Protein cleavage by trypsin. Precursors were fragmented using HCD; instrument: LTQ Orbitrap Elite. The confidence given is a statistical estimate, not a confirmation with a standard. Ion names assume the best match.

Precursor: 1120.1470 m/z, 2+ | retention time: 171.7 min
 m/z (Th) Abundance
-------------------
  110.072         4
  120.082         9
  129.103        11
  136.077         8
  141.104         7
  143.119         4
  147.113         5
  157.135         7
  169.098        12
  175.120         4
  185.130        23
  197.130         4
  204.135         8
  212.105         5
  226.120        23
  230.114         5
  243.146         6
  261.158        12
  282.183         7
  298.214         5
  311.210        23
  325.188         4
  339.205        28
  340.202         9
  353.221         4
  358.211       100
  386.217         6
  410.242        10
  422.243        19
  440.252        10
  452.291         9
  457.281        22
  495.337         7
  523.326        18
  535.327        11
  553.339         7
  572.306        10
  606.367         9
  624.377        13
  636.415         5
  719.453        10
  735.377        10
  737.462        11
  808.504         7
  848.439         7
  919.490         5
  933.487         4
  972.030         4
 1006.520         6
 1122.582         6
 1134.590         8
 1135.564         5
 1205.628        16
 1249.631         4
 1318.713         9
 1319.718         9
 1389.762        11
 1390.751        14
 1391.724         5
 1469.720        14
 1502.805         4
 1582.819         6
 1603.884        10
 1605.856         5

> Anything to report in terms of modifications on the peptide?
Nope.

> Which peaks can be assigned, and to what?
129.103 y1-18
136.077 immonium Y
141.104 int. PA-28
147.113 y1
157.135 a2
169.098 int. PA
185.130 b2
197.130 int. VP
204.135 y2
212.105 int. PGG
226.120 int. PAG
243.146 y3-18
261.158 y3
282.183 int. ALP
298.214 b3
339.205 int. LPAG
340.202 y4-18
353.221 int. ALPA
358.211 y4
440.252 y5-17
457.281 y5
523.326 b6
553.339 int. PAGITI
572.306 y6
636.415 b7
719.453 b8-18
735.377 y7
737.462 b8
919.490 y9
1006.520 y10
1134.590 y11
1205.628 y12
1318.713 y13
1319.718 y13 iso1
1389.762 y14
1603.884 y16

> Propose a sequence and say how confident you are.
IALPAGITIALAQSALYDVPGGK
Posterior probability: 99%
Close rivals: -